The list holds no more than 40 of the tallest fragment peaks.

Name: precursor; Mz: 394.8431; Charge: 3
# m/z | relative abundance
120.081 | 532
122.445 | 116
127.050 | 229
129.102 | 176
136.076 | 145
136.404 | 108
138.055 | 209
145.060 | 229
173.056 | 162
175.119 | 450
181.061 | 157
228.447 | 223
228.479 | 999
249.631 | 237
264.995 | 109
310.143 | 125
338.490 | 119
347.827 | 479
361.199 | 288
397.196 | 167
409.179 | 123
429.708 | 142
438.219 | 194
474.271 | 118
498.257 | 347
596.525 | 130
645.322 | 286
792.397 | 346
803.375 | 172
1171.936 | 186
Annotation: [(175.119, "y1 +R"), (361.199, "y2 +W"), (498.257, "y3 +H"), (249.631, "y3++"), (645.322, "y4 +F"), (792.397, "y5 +F"), (173.056, "b2 +DG"), (145.060, "a2"), (120.081, "immonium F")]
Top candidate: DGAM(ox)FFHWR (prob. 0.99)
Modified residues: oxidation on M4
Formula: C55H71N15O13S
Precursor error: -0.2 ppm
Matched intensity: 39%
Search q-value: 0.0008
Protein match: DNA methyltransferase 1-associated protein 1 (DMAP1, Q9NPF5)
Location: 107-115
Taxon: Homo sapiens
Observed mass: 1181.507 Da

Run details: The sample was sourced from Homo sapiens. Recorded for this sample: strain: HEK-293T; material: nuclear extract; extract: mNeonGreen-Trap immunoprecipitation. The proteins had been digested by trypsin. The measurements used Orbitrap Exploris 480 as the mass spectrometer and HCD for fragmentation.